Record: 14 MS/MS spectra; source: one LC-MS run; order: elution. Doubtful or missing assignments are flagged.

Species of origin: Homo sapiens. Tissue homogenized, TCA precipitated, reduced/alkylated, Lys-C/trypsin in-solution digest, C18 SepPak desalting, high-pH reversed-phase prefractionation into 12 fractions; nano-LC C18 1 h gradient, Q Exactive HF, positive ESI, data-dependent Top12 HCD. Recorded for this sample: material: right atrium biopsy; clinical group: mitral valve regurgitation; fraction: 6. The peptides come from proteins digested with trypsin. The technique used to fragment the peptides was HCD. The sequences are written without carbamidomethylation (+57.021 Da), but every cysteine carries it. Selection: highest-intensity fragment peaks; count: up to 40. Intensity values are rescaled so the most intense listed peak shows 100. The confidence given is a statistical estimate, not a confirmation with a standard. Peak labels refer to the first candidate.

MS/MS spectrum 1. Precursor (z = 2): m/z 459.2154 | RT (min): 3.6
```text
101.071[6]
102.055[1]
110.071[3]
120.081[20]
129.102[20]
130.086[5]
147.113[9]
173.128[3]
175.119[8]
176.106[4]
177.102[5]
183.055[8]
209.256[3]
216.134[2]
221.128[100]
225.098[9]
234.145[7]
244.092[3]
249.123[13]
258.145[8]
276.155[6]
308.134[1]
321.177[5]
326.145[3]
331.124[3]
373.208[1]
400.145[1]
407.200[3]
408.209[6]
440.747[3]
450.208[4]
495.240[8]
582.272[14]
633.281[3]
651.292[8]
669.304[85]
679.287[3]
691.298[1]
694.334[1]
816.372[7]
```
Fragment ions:
| m/z | ion |
|---|---|
| 147.113 | y1 +K |
| 234.145 | y2 +S |
| 321.177 | y3 +S |
| 408.209 | y4 +S |
| 495.240 | y5 +S |
| 582.272 | y6 +S |
| 669.304 | y7 +S |
| 816.372 | y8 +F |
| 249.123 | b2 +TF |
| 129.102 | y1-H2O |
| 130.086 | y1-NH3 |
| 216.134 | y2-H2O |
| 651.292 | y7-H2O |
| 221.128 | a2 |
| 450.208 | p-H2O^2+ |
| 120.081 | F immonium |
ID: TFSSSSSSK
Reliability: 99%
Mods: none; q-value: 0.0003; Residues whose order the peaks leave open: none

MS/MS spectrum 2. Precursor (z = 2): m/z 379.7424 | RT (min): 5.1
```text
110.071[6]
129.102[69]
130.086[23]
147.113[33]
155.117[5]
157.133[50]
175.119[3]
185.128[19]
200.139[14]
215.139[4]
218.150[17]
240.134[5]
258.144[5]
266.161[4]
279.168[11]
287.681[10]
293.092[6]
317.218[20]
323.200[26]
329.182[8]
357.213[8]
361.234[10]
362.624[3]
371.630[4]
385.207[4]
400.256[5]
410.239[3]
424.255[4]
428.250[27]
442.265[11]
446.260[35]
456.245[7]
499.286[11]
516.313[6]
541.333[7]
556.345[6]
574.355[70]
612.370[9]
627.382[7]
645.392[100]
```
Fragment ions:
| m/z | ion |
|---|---|
| 147.113 | y1 +K |
| 218.150 | y2 +A |
| 317.218 | y3 +V |
| 446.260 | y4 +E |
| 574.355 | y5 +K |
| 287.681 | y5^2+ |
| 645.392 | y6 +A |
| 323.200 | y6^2+ |
| 185.128 | b2 +LA |
| 442.265 | b4 +KE |
| 541.333 | b5 +V |
| 612.370 | b6 +A |
| 129.102 | y1-H2O |
| 130.086 | y1-NH3 |
| 200.139 | y2-H2O |
| 428.250 | y4-H2O |
| 556.345 | y5-H2O |
| 279.168 | y5-NH3^2+ |
| 627.382 | y6-H2O |
| 424.255 | b4-H2O |
| 157.133 | a2 |
| 240.134 | KE-H2O internal |
| 258.144 | KE internal |
| 329.182 | AKE internal |
| 357.213 | KEV internal |
ID: LAKEVAK
Reliability: 99%
Mods: none; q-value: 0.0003; Residues whose order the peaks leave open: none

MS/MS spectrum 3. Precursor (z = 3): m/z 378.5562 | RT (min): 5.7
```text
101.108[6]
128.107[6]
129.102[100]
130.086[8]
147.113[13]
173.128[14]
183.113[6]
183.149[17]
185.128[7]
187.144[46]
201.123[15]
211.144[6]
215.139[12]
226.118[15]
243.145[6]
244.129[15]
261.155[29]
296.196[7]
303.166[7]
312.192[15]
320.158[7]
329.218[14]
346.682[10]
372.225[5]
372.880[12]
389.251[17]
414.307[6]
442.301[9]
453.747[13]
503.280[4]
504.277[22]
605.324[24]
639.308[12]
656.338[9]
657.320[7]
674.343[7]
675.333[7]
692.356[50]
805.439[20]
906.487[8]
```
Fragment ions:
| m/z | ion |
|---|---|
| 147.113 | y1 +K |
| 261.155 | y2 +N |
| 389.251 | y3 +K |
| 504.277 | y4 +D |
| 605.324 | y5 +T |
| 303.166 | y5^2+ |
| 692.356 | y6 +S |
| 346.682 | y6^2+ |
| 805.439 | y7 +L |
| 906.487 | y8 +T |
| 453.747 | y8^2+ |
| 503.280 | y9^2+ +V |
| 329.218 | b3 +KVT |
| 442.301 | b4 +L |
| 129.102 | y1-H2O |
| 130.086 | y1-NH3 |
| 243.145 | y2-H2O |
| 244.129 | y2-NH3 |
| 372.225 | y3-NH3 |
| 674.343 | y6-H2O |
| 675.333 | y6-NH3 |
| 211.144 | b2-NH3 |
| 312.192 | b3-NH3 |
| 101.108 | a1 |
| 414.307 | a4 |
| 372.880 | p-NH3^3+ |
| 173.128 | VT-CO internal |
| 183.113 | VT-H2O internal |
| 187.144 | TL-CO internal |
| 201.123 | VT internal |
| 215.139 | TL internal |
ID: KVTLSTDKNK
Reliability: 99%
Mods: none; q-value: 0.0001; Residues whose order the peaks leave open: none

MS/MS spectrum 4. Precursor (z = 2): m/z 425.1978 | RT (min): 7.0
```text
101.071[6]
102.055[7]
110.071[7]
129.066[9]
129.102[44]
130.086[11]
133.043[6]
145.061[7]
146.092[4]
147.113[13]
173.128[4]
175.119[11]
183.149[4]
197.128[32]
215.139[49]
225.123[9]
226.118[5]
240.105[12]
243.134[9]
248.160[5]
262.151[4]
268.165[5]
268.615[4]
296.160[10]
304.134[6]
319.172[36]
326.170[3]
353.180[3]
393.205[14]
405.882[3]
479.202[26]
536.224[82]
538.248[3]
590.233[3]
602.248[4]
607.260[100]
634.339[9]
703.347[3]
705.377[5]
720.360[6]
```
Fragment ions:
| m/z | ion |
|---|---|
| 175.119 | y1 +R |
| 262.151 | y2 +S |
| 319.172 | y3 +G |
| 479.202 | y4 +C |
| 240.105 | y4^2+ |
| 536.224 | y5 +G |
| 268.615 | y5^2+ |
| 607.260 | y6 +A |
| 304.134 | y6^2+ |
| 243.134 | b2 +EL |
| 590.233 | y6-NH3 |
| 225.123 | b2-H2O |
| 296.160 | b3-H2O |
| 353.180 | b4-H2O |
| 102.055 | a1 |
| 215.139 | a2 |
| 101.071 | AG-CO internal |
| 129.066 | AG internal |
| 145.061 | GS internal |
| 133.043 | C(cam) immonium |
ID: ELAGCGSR
Reliability: 99%
Mods: only the fixed ones; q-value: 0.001; Residues whose order the peaks leave open: E1-L2

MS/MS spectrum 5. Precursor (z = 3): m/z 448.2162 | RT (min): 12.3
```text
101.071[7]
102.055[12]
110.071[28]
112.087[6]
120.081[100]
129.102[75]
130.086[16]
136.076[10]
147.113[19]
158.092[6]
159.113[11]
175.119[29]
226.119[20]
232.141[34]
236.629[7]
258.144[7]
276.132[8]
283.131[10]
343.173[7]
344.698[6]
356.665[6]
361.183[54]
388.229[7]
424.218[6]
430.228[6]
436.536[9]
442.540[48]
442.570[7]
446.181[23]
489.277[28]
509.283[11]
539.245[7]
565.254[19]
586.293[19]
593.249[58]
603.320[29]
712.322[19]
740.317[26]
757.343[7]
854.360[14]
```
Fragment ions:
| m/z | ion |
|---|---|
| 175.119 | y1 +R |
| 232.141 | y2 +G |
| 361.183 | y3 +E |
| 489.277 | y4 +K |
| 603.320 | y5 +N |
| 446.181 | b3 +CRE |
| 593.249 | b4 +F |
| 740.317 | b5 +F |
| 854.360 | b6 +N |
| 158.092 | y1-NH3 |
| 343.173 | y3-H2O |
| 236.629 | y4-NH3^2+ |
| 586.293 | y5-NH3 |
| 565.254 | a4 |
| 712.322 | a5 |
| 442.540 | p-NH3^3+ |
| 258.144 | KE internal |
| 102.055 | E immonium |
| 112.087 | R-NH3 immonium |
| 120.081 | F immonium |
ID: CREFFNKEGR
Reliability: 99%
Mods: only the fixed ones; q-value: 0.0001; Residues whose order the peaks leave open: C1-E3

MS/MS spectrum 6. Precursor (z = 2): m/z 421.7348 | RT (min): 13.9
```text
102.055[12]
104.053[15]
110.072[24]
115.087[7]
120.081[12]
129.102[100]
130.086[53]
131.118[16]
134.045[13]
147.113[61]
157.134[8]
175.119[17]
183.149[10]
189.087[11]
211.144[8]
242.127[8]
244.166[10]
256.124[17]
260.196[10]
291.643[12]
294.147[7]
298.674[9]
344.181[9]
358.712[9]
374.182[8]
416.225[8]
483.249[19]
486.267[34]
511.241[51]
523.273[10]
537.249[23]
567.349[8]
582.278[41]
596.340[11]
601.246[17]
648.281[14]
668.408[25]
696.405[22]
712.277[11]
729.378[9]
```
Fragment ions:
| m/z | ion |
|---|---|
| 134.045 | y1 +D |
| 344.181 | y3 +PL |
| 729.378 | y6 +KQE |
| 596.340 | b5 |
| 298.674 | b5^2+ |
| 102.055 | E immonium |
ID: IKQEPLD
Reliability: 45%
Runners-up: LKQEPLD, 45%

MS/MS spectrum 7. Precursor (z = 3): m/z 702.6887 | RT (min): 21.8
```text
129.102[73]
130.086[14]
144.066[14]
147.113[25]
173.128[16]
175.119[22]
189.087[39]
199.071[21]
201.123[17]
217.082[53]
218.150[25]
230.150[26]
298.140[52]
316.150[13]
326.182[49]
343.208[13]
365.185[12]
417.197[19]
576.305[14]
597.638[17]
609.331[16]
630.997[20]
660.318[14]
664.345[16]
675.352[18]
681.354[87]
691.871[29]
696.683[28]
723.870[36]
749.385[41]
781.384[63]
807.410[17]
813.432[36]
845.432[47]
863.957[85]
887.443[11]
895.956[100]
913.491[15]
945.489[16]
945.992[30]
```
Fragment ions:
| m/z | ion |
|---|---|
| 147.113 | y1 +K |
| 218.150 | y2 +A |
| 365.185 | y3 +M[Oxidation] |
| 723.870 | y13^2+ |
| 781.384 | y14^2+ +D |
| 845.432 | y15^2+ +K |
| 895.956 | y16^2+ +T |
| 597.638 | y16^3+ |
| 945.489 | y17^2+ +V |
| 664.345 | y18^3+ +T |
| 217.082 | b2 +DT |
| 316.150 | b3 +V |
| 417.197 | b4 +T |
| 660.318 | b6 +KD |
| 807.410 | b15^2+ |
| 129.102 | y1-H2O |
| 130.086 | y1-NH3 |
| 201.123 | y2-NH3 |
| 691.871 | y13-CH4SO^2+ |
| 749.385 | y14-CH4SO^2+ |
| 813.432 | y15-CH4SO^2+ |
| 863.957 | y16-CH4SO^2+ |
| 887.443 | y16-NH3^2+ |
| 913.491 | y17-CH4SO^2+ |
| 199.071 | b2-H2O |
| 298.140 | b3-H2O |
| 189.087 | a2 |
| 681.354 | p-CH4SO^3+ |
| 696.683 | p-H2O^3+ |
| 230.150 | TK internal |
| 945.992 | y17^2+ isotope |
ID: DTVTKDNGIRPSSLEQM[Oxidation]AK
Reliability: 99%
Mods: oxidation on M17; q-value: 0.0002; Residues whose order the peaks leave open: N7-E15

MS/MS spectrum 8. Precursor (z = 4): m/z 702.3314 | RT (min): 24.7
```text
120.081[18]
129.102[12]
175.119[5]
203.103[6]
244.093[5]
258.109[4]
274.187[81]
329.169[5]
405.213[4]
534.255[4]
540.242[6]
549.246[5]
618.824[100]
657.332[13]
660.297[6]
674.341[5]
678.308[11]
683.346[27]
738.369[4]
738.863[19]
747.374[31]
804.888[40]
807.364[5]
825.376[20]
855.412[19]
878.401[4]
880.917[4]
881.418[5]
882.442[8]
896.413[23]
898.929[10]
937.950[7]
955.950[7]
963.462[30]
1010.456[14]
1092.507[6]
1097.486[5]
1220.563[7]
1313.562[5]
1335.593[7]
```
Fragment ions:
| m/z | ion |
|---|---|
| 175.119 | y1 +R |
| 274.187 | y2 +V |
| 657.332 | y7 |
| 329.169 | y7^2+ |
| 882.442 | y9 +PQ |
| 618.824 | y12^2+ +PTR |
| 683.346 | y13^2+ +E |
| 747.374 | y14^2+ +Q |
| 804.888 | y15^2+ +D |
| 855.412 | y16^2+ +T |
| 898.929 | y17^2+ +S |
| 955.950 | y18^2+ +N |
| 405.213 | b3 +KFE |
| 534.255 | b4 +E |
| 678.308 | b6 +GS |
| 825.376 | b7 +F |
| 896.413 | b8 +A |
| 1010.456 | b9 +N |
| 1097.486 | b10 +S |
| 549.246 | b10^2+ |
| 1313.562 | b12 +TD |
| 674.341 | y13-H2O^2+ |
| 738.369 | y14-H2O^2+ |
| 738.863 | y14-NH3^2+ |
| 660.297 | b6-H2O |
| 807.364 | b7-H2O |
| 878.401 | b8-H2O |
| 540.242 | b10-H2O^2+ |
| 244.093 | DQ internal |
| 258.109 | QE internal |
| 120.081 | F immonium |
ID: KFEEGSFANSTDQEPTRPQPGGGDVR
Reliability: 99%
Mods: none; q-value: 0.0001; Residues whose order the peaks leave open: K1-E3, G5-S6, P15-R17, P18-Q19, P20-D24

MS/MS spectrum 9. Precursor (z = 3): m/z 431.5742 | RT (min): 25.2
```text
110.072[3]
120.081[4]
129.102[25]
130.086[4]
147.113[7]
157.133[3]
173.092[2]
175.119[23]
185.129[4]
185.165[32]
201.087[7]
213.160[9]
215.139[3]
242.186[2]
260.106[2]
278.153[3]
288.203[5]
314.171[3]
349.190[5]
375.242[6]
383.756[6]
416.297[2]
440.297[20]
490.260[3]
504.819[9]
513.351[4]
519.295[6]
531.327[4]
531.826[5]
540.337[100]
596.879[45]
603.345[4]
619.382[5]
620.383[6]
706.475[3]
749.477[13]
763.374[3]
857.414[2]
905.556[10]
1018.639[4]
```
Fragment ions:
| m/z | ion |
|---|---|
| 147.113 | y1 +K |
| 278.153 | y2 +M |
| 349.190 | y3 +A |
| 519.295 | y5 +GL |
| 242.186 | b2 +LK |
| 129.102 | y1-H2O |
| 130.086 | y1-NH3 |
ID: LKITGNM[Oxidation]GLAMK
Reliability: 90%
Mods: oxidation on M7; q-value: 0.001; Residues whose order the peaks leave open: L1-K2, I3-M7, G8-L9

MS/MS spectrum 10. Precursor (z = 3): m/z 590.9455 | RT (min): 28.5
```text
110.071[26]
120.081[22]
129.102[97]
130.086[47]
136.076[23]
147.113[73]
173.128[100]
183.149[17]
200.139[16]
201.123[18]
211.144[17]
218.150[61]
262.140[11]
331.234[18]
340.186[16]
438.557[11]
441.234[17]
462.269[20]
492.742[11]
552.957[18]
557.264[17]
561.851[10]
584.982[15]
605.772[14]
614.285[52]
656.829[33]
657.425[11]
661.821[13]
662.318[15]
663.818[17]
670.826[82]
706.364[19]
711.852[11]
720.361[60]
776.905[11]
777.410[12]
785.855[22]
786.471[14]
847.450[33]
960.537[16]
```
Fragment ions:
| m/z | ion |
|---|---|
| 147.113 | y1 +K |
| 262.140 | y2 +D |
| 847.450 | y8 |
| 960.537 | y9 +L |
| 785.855 | y14^2+ |
| 201.123 | b2 +SI |
| 129.102 | y1-H2O |
| 130.086 | y1-NH3 |
| 173.128 | a2 |
| 136.076 | Y immonium |
ID: SIGCDDYLGSDKVVDK
Reliability: 90%
Mods: only the fixed ones; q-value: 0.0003; Residues whose order the peaks leave open: S1-I2, G3-Y7, G9-V14

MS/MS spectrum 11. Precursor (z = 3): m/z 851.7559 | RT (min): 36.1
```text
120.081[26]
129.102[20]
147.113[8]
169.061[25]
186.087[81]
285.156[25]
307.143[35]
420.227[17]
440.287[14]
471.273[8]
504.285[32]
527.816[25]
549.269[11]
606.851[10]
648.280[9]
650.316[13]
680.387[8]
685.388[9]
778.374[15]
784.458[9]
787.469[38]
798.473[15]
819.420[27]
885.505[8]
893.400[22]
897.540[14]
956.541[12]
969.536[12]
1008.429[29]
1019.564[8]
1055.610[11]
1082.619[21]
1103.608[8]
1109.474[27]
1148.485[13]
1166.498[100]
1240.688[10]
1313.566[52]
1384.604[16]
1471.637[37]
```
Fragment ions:
| m/z | ion |
|---|---|
| 147.113 | y1 +K |
| 307.143 | y2 +C |
| 420.227 | y3 +I |
| 549.269 | y4 +E |
| 650.316 | y5 +T |
| 778.374 | y6 +Q |
| 893.400 | y7 +D |
| 1008.429 | y8 +D |
| 1109.474 | y9 +T |
| 1166.498 | y10 +G |
| 1313.566 | y11 +F |
| 1384.604 | y12 +A |
| 1471.637 | y13 +S |
| 186.087 | b2 +GQ |
| 285.156 | b3 +V |
| 969.536 | b9 |
| 1082.619 | b10 +I |
| 1240.688 | b12 +SA |
| 129.102 | y1-H2O |
| 1148.485 | y10-H2O |
| 648.280 | y11-H2O^2+ |
| 169.061 | b2-NH3 |
| 120.081 | F immonium |
ID: GQVAKKEDLISAFGTDDQTEICK
Reliability: 99%
Mods: only the fixed ones; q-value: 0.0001; Residues whose order the peaks leave open: G1-Q2, A4-L9

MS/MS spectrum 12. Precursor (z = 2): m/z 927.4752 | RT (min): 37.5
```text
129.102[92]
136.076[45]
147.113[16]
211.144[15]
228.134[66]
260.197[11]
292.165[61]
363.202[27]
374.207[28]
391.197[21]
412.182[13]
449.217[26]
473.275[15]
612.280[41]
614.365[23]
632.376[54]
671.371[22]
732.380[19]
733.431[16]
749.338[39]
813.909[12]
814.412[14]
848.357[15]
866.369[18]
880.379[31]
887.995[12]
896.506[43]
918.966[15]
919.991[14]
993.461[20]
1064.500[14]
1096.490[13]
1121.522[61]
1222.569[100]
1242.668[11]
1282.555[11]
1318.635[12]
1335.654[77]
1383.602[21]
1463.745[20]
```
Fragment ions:
| m/z | ion |
|---|---|
| 147.113 | y1 +K |
| 449.217 | y4 +GNM |
| 612.280 | y5 +Y |
| 749.338 | y6 +H |
| 880.379 | y7 +M |
| 993.461 | y8 +I |
| 1064.500 | y9 +A |
| 1121.522 | y10 +G |
| 1222.569 | y11 +T |
| 1335.654 | y12 +L |
| 1463.745 | y13 +K |
| 732.380 | y13^2+ |
| 813.909 | y14^2+ +Y |
| 228.134 | b3 +AGV |
| 391.197 | b4 +Y |
| 632.376 | b6 +KL |
| 1242.668 | b12 |
| 129.102 | y1-H2O |
| 1318.635 | y12-NH3 |
| 614.365 | b6-H2O |
| 363.202 | a4 |
| 918.966 | p-NH3^2+ |
| 292.165 | YK internal |
| 136.076 | Y immonium |
| 814.412 | y14^2+ isotope |
ID: AGVYKLTGAIMHYGNMK
Reliability: 99%
Mods: none; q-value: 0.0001; Residues whose order the peaks leave open: A1-V3, G14-M16

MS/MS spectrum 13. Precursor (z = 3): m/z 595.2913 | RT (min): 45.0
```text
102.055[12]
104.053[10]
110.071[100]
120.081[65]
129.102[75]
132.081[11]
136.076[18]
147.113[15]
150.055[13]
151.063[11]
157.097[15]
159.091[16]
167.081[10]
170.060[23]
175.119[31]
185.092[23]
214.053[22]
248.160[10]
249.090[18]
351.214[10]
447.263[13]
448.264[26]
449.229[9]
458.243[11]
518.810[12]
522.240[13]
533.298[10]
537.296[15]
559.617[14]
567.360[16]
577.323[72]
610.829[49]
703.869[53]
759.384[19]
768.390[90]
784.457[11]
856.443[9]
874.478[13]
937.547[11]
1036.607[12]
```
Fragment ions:
| m/z | ion |
|---|---|
| 175.119 | y1 +R |
| 537.296 | y8^2+ |
| 610.829 | y9^2+ +F |
| 703.869 | y10^2+ +W |
| 768.390 | y11^2+ +E |
| 249.090 | b2 +TM[Oxidation] |
| 856.443 | y6-NH3 |
| 759.384 | y11-H2O^2+ |
| 185.092 | b2-CH4SO |
| 102.055 | E immonium |
| 104.053 | M immonium |
| 110.071 | H immonium |
| 120.081 | F immonium |
| 136.076 | Y immonium |
| 159.091 | W immonium |
ID: TM[Oxidation]EWFTVLEHYRR
Reliability: 90%
Mods: oxidation on M2; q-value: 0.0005; Residues whose order the peaks leave open: T1-M2, T6-R12

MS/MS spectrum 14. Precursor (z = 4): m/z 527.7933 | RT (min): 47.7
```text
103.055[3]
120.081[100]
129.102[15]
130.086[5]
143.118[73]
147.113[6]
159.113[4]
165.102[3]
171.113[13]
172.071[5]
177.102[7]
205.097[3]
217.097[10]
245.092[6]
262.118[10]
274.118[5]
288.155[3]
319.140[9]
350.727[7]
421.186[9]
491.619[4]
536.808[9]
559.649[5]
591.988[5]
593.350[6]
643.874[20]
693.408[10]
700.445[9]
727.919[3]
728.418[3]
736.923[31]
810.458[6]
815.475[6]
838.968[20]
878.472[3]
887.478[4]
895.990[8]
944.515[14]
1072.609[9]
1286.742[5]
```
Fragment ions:
| m/z | ion |
|---|---|
| 147.113 | y1 +K |
| 700.445 | y7 |
| 350.727 | y7^2+ |
| 815.475 | y8 +D |
| 944.515 | y9 +E |
| 1072.609 | y10 +K |
| 536.808 | y10^2+ |
| 593.350 | y11^2+ +L |
| 1286.742 | y12 +T |
| 643.874 | y12^2+ |
| 693.408 | y13^2+ +V |
| 736.923 | y14^2+ +S |
| 491.619 | y14^3+ |
| 810.458 | y15^2+ +F |
| 838.968 | y16^2+ +G |
| 559.649 | y16^3+ |
| 895.990 | y17^2+ +N |
| 171.113 | b2 +GI |
| 129.102 | y1-H2O |
| 130.086 | y1-NH3 |
| 727.919 | y14-H2O^2+ |
| 728.418 | y14-NH3^2+ |
| 887.478 | y17-NH3^2+ |
| 143.118 | a2 |
| 172.071 | NG internal |
| 177.102 | GF-CO internal |
| 205.097 | GF internal |
| 262.118 | FN internal |
| 288.155 | SVT internal |
| 319.140 | FNG internal |
| 120.081 | F immonium |
ID: GIFNGFSVTLKEDGVRGLAK
Reliability: 99%
Mods: none; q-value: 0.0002; Residues whose order the peaks leave open: G1-I2, G14-A19